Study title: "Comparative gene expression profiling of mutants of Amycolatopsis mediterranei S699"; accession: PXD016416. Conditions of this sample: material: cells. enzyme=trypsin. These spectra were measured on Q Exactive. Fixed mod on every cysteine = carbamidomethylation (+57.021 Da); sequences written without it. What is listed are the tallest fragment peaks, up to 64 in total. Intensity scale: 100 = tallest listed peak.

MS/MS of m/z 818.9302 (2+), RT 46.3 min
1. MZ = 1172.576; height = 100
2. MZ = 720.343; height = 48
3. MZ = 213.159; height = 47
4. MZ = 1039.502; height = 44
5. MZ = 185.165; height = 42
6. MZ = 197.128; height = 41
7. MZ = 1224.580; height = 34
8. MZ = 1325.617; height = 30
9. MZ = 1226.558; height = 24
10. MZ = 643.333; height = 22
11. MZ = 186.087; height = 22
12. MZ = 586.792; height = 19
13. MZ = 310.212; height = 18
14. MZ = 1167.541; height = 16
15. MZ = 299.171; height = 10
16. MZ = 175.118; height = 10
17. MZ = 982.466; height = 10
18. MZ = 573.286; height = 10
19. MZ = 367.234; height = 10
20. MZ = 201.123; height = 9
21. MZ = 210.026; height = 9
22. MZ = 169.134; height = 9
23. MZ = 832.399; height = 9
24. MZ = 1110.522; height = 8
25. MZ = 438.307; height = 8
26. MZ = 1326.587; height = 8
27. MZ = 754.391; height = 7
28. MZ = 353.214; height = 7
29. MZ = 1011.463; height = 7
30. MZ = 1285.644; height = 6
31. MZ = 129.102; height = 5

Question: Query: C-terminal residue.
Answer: R, arginine.

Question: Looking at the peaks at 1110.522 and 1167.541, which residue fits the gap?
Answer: The spacing of 57.019 matches glycine (G), whose residue mass is 57.021.

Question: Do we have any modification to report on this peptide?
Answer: None to report.

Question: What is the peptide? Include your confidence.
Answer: LVVTGGAGYVGSVCAAR [99%]

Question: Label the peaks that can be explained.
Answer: 175.118 [y1], 185.165 [a2], 186.087 [int(GGA)], 201.123 [int(VT)], 213.159 [b2], 720.343 [y7], 982.466 [y9], 1039.502 [y10], 1110.522 [y11], 1167.541 [y12], 1224.580 [y13], 1325.617 [y14]

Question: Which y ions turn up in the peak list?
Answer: y1, y7, y9, y10, y11, y12, y13 and y14.

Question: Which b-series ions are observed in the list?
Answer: b2.

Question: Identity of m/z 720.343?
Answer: For m/z 720.343, the assignment is y7: the last 7 residues (GSVCAAR), charge 1+.